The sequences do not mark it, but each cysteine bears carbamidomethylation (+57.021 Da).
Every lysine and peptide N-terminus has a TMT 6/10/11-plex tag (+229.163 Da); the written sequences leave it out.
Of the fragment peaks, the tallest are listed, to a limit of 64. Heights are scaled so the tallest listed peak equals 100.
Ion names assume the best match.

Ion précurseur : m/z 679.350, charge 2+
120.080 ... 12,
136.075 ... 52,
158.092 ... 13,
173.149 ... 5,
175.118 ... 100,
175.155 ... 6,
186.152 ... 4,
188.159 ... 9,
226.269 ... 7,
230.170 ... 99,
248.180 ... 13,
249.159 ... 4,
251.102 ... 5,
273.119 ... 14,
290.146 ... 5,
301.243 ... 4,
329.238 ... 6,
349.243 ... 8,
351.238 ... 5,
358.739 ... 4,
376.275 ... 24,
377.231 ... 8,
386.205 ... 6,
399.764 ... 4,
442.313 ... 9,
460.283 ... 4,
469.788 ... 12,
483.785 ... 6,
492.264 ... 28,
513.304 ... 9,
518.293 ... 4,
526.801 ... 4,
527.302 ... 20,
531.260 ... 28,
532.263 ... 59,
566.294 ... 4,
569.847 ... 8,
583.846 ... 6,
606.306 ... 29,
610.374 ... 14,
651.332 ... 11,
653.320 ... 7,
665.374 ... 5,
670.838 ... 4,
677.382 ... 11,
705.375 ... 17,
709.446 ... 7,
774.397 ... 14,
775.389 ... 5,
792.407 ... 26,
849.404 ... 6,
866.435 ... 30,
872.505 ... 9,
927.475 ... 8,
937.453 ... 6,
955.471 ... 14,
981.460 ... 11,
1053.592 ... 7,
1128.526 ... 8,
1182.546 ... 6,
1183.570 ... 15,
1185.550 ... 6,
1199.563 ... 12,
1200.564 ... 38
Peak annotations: y1 = 175.118, y2 = 290.146, y4 = 566.294, y5 = 653.320, y7 = 866.435, y8 = 981.460, b2 = 492.264, b3 = 606.306, b4 = 705.375, b5 = 792.407, b6 = 955.471, b8 = 1183.570, y1-NH3 = 158.092, y2-NH3 = 273.119, y3-NH3 = 386.205, y7-NH3 = 849.404, b5-H2O = 774.397, b6-H2O = 937.453, a1 = 349.243, a4 = 677.382, a6 = 927.475, precursor-NH3^2+ = 670.838, internal SY = 251.102, imm. F = 120.080, imm. Y = 136.075, whole tag = 230.170
What it could be:
1. FDNVSYLDR, 99%
Modifications: only the fixed ones; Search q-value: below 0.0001; Protein match: E3 ubiquitin-protein ligase Topors (TOPORS, Q9NS56); Precursor neutral mass: 1356.685 Da; Order not fixed by the main ion series: none

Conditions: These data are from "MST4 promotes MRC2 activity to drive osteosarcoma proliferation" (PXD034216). Sampled organism(s): Homo sapiens. The sample: strain: SaOS-2; material: osteosarcoma cells; tmt mix: MST4 overexpression and empty vector control, three replicates each. Digestion enzyme: trypsin. Spectra were recorded on Orbitrap Fusion using HCD fragmentation.